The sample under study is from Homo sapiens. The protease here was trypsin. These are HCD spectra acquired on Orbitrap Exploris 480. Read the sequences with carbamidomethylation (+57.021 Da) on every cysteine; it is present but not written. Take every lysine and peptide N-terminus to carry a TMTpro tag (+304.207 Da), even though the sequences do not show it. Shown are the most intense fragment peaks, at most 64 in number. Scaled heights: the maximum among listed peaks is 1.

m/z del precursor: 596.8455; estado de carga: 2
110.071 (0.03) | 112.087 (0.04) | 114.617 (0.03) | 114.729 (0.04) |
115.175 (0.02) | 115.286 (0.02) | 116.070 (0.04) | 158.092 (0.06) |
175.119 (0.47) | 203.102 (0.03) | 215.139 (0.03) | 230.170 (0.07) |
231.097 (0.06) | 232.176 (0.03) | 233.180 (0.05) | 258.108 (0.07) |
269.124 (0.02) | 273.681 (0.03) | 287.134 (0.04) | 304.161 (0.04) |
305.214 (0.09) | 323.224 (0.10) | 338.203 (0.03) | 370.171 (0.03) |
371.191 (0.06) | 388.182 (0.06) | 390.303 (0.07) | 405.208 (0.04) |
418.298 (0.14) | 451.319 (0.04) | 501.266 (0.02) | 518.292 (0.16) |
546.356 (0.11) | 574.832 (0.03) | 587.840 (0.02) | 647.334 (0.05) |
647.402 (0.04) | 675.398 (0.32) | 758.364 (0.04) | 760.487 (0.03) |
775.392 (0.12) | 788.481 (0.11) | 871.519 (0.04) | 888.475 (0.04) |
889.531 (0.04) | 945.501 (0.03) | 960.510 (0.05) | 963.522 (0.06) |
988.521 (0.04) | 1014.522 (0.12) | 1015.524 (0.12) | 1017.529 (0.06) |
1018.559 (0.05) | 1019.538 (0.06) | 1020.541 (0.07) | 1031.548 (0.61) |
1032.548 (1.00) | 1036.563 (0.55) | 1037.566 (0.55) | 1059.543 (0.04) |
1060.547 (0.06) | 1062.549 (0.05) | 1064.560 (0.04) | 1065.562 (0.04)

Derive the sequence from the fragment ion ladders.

Precursor at m/z 596.8455 and 2+, hence neutral mass 1191.676 Da.

Reading the y ions from the C-terminus, with water plus a proton (19.018) as the start:
y1 175.119: +156.101 = R
y2 304.161: +129.042 = E
y3 405.208: +101.047 = T
y4 518.292: +113.084 = L/I
y5 647.334: +129.042 = E
y6 775.392: +128.058 = Q
Whole peptide (MH+) minus the last y ion: 417.29 = L/I with the terminal +304.21

b ladder as read from the N-terminus, with a proton (1.007) as the base:
b1 418.298: +417.291 = L/I with the terminal +304.21
b2 546.356: +128.058 = Q
b3 675.398: +129.042 = E
b4 788.481: +113.083 = L/I
b5 889.531: +101.050 = T
Spacing between the final b ion and MH+ minus water: 285.14 = a gap that may be E + R, or V + W (this step gives no order)

Assigned peptide IQEITER, theoretical mass 1191.678 Da. The mass differences alone cannot distinguish L from I.

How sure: 98%
Peak assignments:
y1 175.119
y2 304.161
y3 405.208
y4 518.292
y5 647.334
y6 775.392
b1 418.298
b2 546.356
b3 675.398
b4 788.481
b5 889.531
y1-NH3 158.092
y2-NH3 287.134
y3-NH3 388.182
y4-NH3 501.266
y6-NH3 758.364
b5-H2O 871.519
a1 390.303
a3 647.402
a4 760.487
precursor-H2O++ 587.840
internal QEI 371.191
Imm-R-NH3 112.087
intact tag 305.214